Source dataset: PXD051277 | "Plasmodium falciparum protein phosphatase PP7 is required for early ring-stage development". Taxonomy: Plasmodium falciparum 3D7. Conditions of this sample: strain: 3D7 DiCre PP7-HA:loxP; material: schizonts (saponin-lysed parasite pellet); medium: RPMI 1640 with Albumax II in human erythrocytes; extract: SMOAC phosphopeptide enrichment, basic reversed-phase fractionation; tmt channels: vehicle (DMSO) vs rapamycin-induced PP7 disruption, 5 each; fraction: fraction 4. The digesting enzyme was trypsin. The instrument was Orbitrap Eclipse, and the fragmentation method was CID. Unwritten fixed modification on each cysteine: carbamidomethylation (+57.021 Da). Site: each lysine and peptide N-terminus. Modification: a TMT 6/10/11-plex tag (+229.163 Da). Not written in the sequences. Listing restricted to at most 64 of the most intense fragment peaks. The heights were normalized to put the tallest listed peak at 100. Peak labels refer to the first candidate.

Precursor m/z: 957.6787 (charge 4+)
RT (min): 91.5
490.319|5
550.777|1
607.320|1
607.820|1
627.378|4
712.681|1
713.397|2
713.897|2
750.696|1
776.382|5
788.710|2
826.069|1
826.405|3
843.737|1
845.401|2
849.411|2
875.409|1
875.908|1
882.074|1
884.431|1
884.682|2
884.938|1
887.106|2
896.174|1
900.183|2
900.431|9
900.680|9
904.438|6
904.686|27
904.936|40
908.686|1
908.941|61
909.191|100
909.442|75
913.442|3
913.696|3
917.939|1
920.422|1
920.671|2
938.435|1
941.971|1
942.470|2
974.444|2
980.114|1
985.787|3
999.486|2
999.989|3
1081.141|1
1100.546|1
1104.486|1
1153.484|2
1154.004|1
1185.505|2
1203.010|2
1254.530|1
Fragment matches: y3 = 490.319 | y4 = 627.378 | y8 = 1100.546 | y8²⁺ = 550.777 | y9²⁺ = 607.320 | y11²⁺ = 713.397 | y15²⁺ = 941.971 | y16²⁺ = 999.486 | y20³⁺ = 826.069 | b5 = 776.382 | b8 = 1185.505 | b6-H3PO4 = 845.401 | b7-H3PO4 = 974.444 | b9-H3PO4 = 1254.530 | y9²⁺ isotope = 607.820 | y11²⁺ isotope = 713.897 | y15²⁺ isotope = 942.470 | y16²⁺ isotope = 999.989
Candidate: VSMNDS(+79.97)ELS(+79.97)LNNHDNNNDVIINNNMHGGK
Confidence: highly likely, 85%
Formula: C144[13C]8H247N45[15N]2O60P2S2 | Monoisotopic mass: 3826.6847 Da | Error: +0.3 ppm | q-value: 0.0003 | Measured neutral mass: 3826.686 Da